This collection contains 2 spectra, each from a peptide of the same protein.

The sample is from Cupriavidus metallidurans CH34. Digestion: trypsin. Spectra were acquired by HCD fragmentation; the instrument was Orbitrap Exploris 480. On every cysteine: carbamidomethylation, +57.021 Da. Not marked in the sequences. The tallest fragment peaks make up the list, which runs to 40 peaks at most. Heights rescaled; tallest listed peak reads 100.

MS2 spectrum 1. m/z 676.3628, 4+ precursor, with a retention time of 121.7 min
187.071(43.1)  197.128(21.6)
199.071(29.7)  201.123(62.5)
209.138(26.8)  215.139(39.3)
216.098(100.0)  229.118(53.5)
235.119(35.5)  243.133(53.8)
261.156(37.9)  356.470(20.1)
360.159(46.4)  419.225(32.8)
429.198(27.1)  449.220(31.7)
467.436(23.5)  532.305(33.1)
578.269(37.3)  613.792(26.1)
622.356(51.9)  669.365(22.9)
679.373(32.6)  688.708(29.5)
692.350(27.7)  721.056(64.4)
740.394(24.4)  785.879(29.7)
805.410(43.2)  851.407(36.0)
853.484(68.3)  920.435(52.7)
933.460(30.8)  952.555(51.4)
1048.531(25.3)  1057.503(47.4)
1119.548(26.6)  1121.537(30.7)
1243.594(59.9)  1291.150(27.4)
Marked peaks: 187.071 is b2 | 216.098 is SAG internal | 261.156 is y3 | 419.225 is y5 | 429.198 is b4 | 532.305 is y6 | 622.356 is y13++ | 669.365 is y7 | 679.373 is y14++ | 688.708 is y20+++ | 721.056 is y21+++ | 740.394 is y8 | 853.484 is y9 | 952.555 is y10 | 1119.548 is b10
Candidate sequences:
1. ADIELPHDVEIINPGHVIAHLSAGGK - 99%

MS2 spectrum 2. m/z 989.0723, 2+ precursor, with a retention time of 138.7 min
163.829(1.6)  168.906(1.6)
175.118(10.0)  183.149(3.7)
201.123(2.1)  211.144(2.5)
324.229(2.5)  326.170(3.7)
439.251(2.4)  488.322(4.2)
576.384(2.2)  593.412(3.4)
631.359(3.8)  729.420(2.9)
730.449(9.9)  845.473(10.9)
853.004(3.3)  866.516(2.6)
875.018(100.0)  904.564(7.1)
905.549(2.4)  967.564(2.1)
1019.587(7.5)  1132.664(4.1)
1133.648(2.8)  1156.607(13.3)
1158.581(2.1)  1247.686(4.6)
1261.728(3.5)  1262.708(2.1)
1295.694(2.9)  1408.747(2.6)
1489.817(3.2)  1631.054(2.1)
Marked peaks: 175.118 is y1 | 183.149 is PI-CO internal | 201.123 is a2 | 211.144 is PI internal | 324.229 is PIL internal | 326.170 is b3 | 439.251 is b4 | 488.322 is y4 | 593.412 is PILLR internal | 730.449 is y6 | 845.473 is y7 | 866.516 is y15-NH3++ | 875.018 is y15++ | 1132.664 is b10 | 1156.607 is y10 | 1247.686 is b11 | 1295.694 is y11-NH3 | 1489.817 is b13
Candidate sequences:
1. IDPILLRPVDDLELTVR - 99%

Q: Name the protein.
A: DNA-directed RNA polymerase subunit alpha (rpoA, Q1LI63).

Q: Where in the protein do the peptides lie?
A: ADIELPHDVEIINPGHVIAHLSAGGK (110-135), IDPILLRPVDDLELTVR (247-263).

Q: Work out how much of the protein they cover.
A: The peptides cover 43 of the 326 residues, i.e. 13%.